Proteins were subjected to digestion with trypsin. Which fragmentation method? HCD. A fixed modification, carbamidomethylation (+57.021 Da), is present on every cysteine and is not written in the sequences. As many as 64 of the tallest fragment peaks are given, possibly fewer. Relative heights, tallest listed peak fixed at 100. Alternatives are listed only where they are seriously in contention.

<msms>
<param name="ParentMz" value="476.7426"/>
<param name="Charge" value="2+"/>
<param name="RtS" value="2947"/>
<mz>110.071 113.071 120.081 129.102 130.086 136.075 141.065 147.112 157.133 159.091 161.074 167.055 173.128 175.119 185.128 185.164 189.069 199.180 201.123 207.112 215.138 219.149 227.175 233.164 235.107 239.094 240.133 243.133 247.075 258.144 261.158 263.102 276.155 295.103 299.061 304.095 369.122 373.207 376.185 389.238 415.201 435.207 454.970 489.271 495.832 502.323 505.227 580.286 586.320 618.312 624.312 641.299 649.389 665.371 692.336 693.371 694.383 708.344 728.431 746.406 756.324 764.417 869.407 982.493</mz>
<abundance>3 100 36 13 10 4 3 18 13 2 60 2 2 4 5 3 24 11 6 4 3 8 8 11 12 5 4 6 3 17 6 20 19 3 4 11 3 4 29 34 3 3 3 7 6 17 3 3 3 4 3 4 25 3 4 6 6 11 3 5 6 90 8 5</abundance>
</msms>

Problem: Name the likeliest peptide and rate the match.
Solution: GMDFILEK
How sure: 99%

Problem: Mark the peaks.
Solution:
y1	147.112
y2	276.155
y3	389.238
y4	502.323
y5	649.389
y6	764.417
b2	189.069
b3	304.095
y1-H2O	129.102
y1-NH3	130.086
y2-H2O	258.144
y6-H2O	746.406
a2	161.074
int IL-CO	199.180
int LE-CO	215.138
int IL	227.175
int FI-CO	233.164
int DF-CO	235.107
int LE	243.133
int MD	247.075
int FI	261.158
int DF	263.102
int DFI	376.185
int DFIL	489.271
imm(F)	120.081

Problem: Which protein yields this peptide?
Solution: Tafazzin (TAFAZZIN, Q16635), residues 131 to 138.

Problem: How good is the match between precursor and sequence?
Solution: Referenced to the computed m/z of 476.7441, the error is -3.0 ppm.